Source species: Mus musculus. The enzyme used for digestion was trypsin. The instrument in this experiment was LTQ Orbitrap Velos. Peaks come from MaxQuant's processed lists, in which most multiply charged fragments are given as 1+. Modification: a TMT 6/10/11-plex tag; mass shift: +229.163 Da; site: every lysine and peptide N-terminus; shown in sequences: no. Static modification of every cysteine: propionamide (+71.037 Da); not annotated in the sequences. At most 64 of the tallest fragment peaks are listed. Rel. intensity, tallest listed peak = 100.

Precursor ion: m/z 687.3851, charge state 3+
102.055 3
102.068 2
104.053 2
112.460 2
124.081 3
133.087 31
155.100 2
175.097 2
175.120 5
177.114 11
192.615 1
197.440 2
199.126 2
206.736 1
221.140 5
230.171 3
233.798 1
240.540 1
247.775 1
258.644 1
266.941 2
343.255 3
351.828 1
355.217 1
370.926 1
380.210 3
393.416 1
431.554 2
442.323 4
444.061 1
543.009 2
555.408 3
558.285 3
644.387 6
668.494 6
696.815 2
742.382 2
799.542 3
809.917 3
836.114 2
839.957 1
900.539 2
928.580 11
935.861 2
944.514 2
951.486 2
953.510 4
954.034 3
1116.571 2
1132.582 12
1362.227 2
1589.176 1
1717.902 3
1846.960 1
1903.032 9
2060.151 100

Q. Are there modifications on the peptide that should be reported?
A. No, there is none to report.

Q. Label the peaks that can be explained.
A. imm. E = 102.055 | imm. M = 104.053 | y1 = 175.120 | whole tag = 230.171 | b1 = 343.255 | y6++ = 380.210 | b2 = 442.323 | b3 = 555.408 | y9-NH3++ = 558.285 | y5 = 644.387 | b4 = 668.494 | y6-NH3 = 742.382 | b5 = 799.542 | y13++ = 809.917 | b6 = 928.580 | y9 = 1132.582 | y14 = 1717.902 | parent = 2060.151

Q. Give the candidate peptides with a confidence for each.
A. LVILMEPFEDALRER
Estimated confidence: firm, 99%

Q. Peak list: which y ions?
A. y1, y5, y6, y9, y13 and y14.

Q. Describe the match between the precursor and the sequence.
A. Calculated m/z: 687.3852; error: -0.2 ppm.